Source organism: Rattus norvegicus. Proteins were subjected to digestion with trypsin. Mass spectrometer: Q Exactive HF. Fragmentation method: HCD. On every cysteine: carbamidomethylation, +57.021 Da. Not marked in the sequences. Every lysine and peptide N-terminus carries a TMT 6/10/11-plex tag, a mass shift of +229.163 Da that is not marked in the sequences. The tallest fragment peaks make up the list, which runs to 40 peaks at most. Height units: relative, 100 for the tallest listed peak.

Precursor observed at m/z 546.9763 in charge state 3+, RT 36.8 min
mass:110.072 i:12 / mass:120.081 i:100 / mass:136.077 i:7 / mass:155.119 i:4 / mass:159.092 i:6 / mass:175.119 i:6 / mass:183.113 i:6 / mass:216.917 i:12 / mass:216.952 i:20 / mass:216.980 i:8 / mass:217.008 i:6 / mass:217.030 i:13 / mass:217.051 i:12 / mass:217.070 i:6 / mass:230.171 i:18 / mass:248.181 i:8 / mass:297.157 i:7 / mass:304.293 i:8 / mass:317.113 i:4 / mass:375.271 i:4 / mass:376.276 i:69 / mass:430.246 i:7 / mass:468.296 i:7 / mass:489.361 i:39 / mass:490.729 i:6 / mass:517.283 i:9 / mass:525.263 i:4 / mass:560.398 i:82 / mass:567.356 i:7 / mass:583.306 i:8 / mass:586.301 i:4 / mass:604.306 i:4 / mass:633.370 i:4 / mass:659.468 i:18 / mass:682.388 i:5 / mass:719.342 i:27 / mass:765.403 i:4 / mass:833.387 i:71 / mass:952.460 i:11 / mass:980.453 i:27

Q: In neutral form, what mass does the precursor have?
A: From (m/z − 1.00728) × 3 we get 1637.907 Da.

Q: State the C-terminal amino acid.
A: Lysine, symbol K.

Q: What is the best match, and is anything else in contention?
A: EASSDNFVAIK
Posterior probability: 99%

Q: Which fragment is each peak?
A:
- 120.081: F immonium
- 560.398: y(3)
- 833.387: b(6)
- 376.276: y(1)
- 489.361: y(2)
- 980.453: b(7)
- 719.342: b(5)
- 659.468: y(4)
- 230.171: intact tag
- 952.460: a(7)
- 517.283: b(3)
- 430.246: b(2)
- 586.301: b(4)-H2O

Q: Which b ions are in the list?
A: b2, b3, b5, b6 and b7.

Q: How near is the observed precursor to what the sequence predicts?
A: The calculated m/z is 546.9750, so the error is +2.5 ppm.

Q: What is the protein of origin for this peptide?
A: UBX domain-containing protein 4 (Ubxn4, Q5HZY0), residues 47 to 57.